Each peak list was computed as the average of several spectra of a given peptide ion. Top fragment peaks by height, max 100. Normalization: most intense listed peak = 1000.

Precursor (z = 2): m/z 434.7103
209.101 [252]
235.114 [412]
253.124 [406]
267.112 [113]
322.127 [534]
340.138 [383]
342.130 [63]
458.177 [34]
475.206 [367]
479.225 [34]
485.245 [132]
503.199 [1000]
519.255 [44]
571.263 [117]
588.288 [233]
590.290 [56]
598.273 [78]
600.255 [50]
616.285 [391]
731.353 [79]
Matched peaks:
253.124	y2 +PH
731.353	y6
209.101	b2 +HA
340.138	b3 +M
503.199	b4 +Y
616.285	b5 +L
235.114	y2-H2O
322.127	b3-H2O
598.273	b5-H2O
475.206	a4
588.288	a5
479.225	int(AMYL)
Ranking:
1. HAMYLPH - 99%
PTMs: none; Explained intensity: 87%; Bonds covered: 5 of 6; Order taken from the database: P6-H7

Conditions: Source organism: Zea mays. Fragmentation type: CID.